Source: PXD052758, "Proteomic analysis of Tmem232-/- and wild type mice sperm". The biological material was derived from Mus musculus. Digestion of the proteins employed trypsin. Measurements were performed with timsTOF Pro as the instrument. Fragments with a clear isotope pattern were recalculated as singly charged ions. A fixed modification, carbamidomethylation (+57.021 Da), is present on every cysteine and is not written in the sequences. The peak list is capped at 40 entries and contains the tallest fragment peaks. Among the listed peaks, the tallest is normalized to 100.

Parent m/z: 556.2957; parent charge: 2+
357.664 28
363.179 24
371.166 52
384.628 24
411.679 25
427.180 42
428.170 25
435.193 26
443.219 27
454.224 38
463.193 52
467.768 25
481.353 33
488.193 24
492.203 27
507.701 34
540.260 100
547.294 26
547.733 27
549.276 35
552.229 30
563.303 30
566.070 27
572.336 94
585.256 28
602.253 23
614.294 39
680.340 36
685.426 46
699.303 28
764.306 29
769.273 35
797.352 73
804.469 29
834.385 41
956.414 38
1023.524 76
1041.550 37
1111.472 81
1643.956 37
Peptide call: ASMHIPNTIK [60%]
Precursor neutral mass: 1110.577 Da
Annotated peaks:
540.260 → b5
572.336 → y5
1023.524 → y9-NH3
685.426 → y6
427.180 → b4
834.385 → b8-H2O
804.469 → y7-H2O
547.294 → precursor-H2O++